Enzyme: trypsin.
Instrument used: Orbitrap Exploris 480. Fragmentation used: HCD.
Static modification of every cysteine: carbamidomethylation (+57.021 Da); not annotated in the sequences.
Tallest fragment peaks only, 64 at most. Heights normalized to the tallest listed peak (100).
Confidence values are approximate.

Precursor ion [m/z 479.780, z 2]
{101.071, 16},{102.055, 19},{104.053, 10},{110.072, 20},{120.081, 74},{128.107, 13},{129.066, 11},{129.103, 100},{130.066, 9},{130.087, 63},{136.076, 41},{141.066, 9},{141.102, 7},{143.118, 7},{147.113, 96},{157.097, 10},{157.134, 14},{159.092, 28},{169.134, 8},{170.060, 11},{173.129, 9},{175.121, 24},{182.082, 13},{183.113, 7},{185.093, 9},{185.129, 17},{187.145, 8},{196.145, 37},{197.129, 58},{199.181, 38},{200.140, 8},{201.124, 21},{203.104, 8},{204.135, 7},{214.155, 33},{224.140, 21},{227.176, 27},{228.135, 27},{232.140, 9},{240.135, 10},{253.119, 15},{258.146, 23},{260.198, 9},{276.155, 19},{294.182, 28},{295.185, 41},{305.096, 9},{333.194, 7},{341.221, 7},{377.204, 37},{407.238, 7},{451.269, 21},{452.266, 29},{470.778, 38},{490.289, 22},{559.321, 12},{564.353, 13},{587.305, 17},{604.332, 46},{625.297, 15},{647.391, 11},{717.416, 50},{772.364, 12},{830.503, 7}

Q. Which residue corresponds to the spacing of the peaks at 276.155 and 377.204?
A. Gap 101.049: threonine (T), residue mass 101.048.

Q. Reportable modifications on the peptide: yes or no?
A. Negative.

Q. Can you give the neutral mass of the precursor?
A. That works out to 957.545 Da: (m/z − 1.00728) × 2.

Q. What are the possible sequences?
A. QLLNLTEK (confidence 99%)

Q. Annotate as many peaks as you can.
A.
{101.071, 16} [a1+],{102.055, 19} [imm(E)],{104.053, 10} [none],{110.072, 20} [none],{120.081, 74} [none],{128.107, 13} [none],{129.066, 11} [none],{129.103, 100} [y1-H2O+],{130.066, 9} [none],{130.087, 63} [y1-NH3+],{136.076, 41} [none],{141.066, 9} [none],{141.102, 7} [none],{143.118, 7} [none],{147.113, 96} [y1+],{157.097, 10} [none],{157.134, 14} [none],{159.092, 28} [none],{169.134, 8} [none],{170.060, 11} [none],{173.129, 9} [none],{175.121, 24} [none],{182.082, 13} [none],{183.113, 7} [none],{185.093, 9} [none],{185.129, 17} [none],{187.145, 8} [none],{196.145, 37} [none],{197.129, 58} [none],{199.181, 38} [none],{200.140, 8} [none],{201.124, 21} [none],{203.104, 8} [none],{204.135, 7} [none],{214.155, 33} [a2+],{224.140, 21} [b2-H2O+],{227.176, 27} [none],{228.135, 27} [none],{232.140, 9} [none],{240.135, 10} [none],{253.119, 15} [none],{258.146, 23} [y2-H2O+],{260.198, 9} [none],{276.155, 19} [y2+],{294.182, 28} [none],{295.185, 41} [none],{305.096, 9} [none],{333.194, 7} [none],{341.221, 7} [internal-LLN],{377.204, 37} [y3+],{407.238, 7} [y7-NH3++],{451.269, 21} [b4-H2O+],{452.266, 29} [none],{470.778, 38} [p-H2O++],{490.289, 22} [y4+],{559.321, 12} [none],{564.353, 13} [b5-H2O+],{587.305, 17} [y5-NH3+],{604.332, 46} [y5+],{625.297, 15} [none],{647.391, 11} [none],{717.416, 50} [y6+],{772.364, 12} [none],{830.503, 7} [y7+]

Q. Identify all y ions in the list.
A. y1, y2, y3, y4, y5, y6 and y7.

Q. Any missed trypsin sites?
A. No.

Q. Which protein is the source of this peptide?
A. Tetratricopeptide repeat protein 14 homolog (A0A8R2AIW7), residues 462 to 469; number of other genes with the same peptide: 3.

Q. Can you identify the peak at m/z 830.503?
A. The peak at m/z 830.503 is y7+: the last 7 residues (LLNLTEK), charge 1+.